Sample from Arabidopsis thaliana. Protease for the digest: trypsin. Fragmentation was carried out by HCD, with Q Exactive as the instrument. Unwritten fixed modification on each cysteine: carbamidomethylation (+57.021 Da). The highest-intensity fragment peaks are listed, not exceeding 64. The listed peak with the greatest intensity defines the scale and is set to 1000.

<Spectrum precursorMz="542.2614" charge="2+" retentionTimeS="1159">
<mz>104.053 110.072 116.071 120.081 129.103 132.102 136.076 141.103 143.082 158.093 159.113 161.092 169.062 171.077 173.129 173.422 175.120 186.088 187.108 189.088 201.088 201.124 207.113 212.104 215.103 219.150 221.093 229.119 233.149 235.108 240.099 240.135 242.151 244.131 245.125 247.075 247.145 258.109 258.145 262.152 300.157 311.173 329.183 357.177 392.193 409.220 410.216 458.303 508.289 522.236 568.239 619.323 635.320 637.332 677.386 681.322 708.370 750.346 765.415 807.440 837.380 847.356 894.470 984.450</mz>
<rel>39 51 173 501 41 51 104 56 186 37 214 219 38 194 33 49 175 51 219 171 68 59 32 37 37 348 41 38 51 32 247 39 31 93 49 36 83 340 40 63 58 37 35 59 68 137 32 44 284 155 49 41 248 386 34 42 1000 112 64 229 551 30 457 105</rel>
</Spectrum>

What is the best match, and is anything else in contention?
VFSDISMER
Match confidence: 0.99
Runners-up: none

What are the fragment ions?
837.380 y7; 120.081 imm F; 219.150 a2; 635.320 y5; 175.120 y1; 522.236 y4; 750.346 y6; 984.450 y8; 247.145 b2; 104.053 imm M; 158.093 y1-NH3

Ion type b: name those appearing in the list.
b2.

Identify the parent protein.
Ubiquitin-activating enzyme E1 1 (UBA1, P93028), residues 186 to 194 (shared; other genes: 2).

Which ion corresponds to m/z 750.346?
For m/z 750.346, the assignment is y6: the last 6 residues (DISMER), charge 1+.